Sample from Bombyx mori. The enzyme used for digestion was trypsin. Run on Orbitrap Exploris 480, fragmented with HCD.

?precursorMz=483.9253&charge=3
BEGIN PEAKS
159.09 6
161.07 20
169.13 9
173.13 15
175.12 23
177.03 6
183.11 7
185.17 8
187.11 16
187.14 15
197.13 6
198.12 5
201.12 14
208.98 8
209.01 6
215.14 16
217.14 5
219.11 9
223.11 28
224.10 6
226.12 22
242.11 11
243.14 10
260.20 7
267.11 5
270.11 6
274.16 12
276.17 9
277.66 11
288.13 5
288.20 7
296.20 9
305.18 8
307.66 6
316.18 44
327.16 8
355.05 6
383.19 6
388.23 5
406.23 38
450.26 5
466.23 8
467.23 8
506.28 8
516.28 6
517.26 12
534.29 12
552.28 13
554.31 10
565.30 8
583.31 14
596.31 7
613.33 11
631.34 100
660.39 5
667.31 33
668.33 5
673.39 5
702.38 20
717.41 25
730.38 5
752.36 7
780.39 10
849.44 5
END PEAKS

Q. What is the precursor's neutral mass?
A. 1448.754 Da, i.e. (m/z − 1.00728) × 3.

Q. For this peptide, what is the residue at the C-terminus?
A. K = lysine.

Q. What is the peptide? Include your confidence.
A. VTLEGTFAPQTGTK - 0.99

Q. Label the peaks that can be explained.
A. 305.18 is y3 +GTK, 406.23 is y4 +T, 534.29 is y5 +Q, 631.34 is y6 +P, 316.18 is y6^2, 702.38 is y7 +A, 849.44 is y8 +F, 201.12 is b2 +VT, 516.28 is y5-H2O, 517.26 is y5-NH3, 613.33 is y6-H2O, 307.66 is y6-NH3^2, 183.11 is b2-H2O, 296.20 is b3-H2O, 583.31 is b6-H2O, 730.38 is b7-H2O, 173.13 is a2, 187.14 is internal TL-CO, 197.13 is internal TL-H2O, 198.12 is internal PQ-CO, 215.14 is internal TL, 219.11 is internal FA, 226.12 is internal PQ, 243.14 is internal LE, 327.16 is internal PQT

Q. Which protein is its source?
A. Voltage-dependent anion-selective channel protein 3 (101739703, A0A8R2APP9), residues 180 to 193.

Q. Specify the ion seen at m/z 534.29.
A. m/z 534.29 is assigned as y5, that is, the last 5 residues (QTGTK), charge 1+.

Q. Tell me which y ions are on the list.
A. y3, y4, y5, y6, y7 and y8.